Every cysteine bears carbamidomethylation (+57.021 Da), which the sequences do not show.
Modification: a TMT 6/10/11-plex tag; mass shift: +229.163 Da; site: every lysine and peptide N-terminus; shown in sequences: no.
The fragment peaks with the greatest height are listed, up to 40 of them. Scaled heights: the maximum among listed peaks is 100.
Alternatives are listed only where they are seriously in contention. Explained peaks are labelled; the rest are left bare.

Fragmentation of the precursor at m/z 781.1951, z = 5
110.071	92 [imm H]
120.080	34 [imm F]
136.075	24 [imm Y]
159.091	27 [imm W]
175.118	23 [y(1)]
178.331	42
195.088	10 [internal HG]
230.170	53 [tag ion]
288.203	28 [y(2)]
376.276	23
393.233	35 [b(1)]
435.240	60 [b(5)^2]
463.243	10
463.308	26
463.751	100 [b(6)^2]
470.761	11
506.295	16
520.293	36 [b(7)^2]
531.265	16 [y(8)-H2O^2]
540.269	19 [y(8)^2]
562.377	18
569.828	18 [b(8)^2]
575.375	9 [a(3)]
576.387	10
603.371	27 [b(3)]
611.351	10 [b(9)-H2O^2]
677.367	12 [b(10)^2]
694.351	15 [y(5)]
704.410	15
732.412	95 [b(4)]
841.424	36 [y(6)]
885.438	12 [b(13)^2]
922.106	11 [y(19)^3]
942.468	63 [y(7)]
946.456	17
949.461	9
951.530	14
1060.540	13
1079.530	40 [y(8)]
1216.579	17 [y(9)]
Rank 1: YPIEHGIVTNWDDMEKIWHHTFYNELR
Confidence: very high, 99%
Mass error: -1.6 ppm
Matched intensity: 80%
Bonds covered: 16 of 26
Order not shown by the fragments: P2-I3, T9-N10, W11-D13, M14-W18, Y23-E25

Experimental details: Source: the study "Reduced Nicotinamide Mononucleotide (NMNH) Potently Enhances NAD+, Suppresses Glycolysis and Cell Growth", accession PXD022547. Sample from Homo sapiens. Sample conditions: material: cultured cells. The proteins had been digested by trypsin. Recorded with HCD fragmentation (instrument: Orbitrap Fusion Lumos).